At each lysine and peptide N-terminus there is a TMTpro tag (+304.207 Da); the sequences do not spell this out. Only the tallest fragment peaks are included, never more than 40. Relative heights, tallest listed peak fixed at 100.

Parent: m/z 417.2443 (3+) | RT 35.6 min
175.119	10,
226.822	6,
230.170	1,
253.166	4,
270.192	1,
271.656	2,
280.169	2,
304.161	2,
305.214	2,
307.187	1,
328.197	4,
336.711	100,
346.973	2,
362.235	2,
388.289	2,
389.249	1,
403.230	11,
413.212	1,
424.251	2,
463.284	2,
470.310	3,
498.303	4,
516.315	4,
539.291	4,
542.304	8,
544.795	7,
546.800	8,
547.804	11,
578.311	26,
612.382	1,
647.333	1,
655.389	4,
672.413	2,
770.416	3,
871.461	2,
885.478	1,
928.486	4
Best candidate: GTDLRVER (0.99)
Modified residues: only the fixed ones; Calculated monoisotopic mass: 1248.7111 Da; Cleavages seen: 7 of 7; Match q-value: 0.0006; Precursor neutral mass: 1248.711 Da; Residues the ladder does not order: none
Fragment matches:
* 175.119 = y1+
* 304.161 = y2+
* 403.230 = y3+
* 280.169 = y4++
* 672.413 = y5+
* 336.711 = y5++
* 362.235 = b1+
* 463.284 = b2+
* 578.311 = b3+
* 424.251 = b5++
* 542.304 = y4-NH3+
* 271.656 = y4-NH3++
* 655.389 = y5-NH3+
* 328.197 = y5-NH3++
* 770.416 = y6-NH3+
* 871.461 = y7-NH3+
* 270.192 = internal-LR
* 498.303 = internal-LRVE
* 305.214 = intact tag

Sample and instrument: Proteins were cut into peptides with trypsin. The mass spectrometer was Orbitrap Fusion Lumos.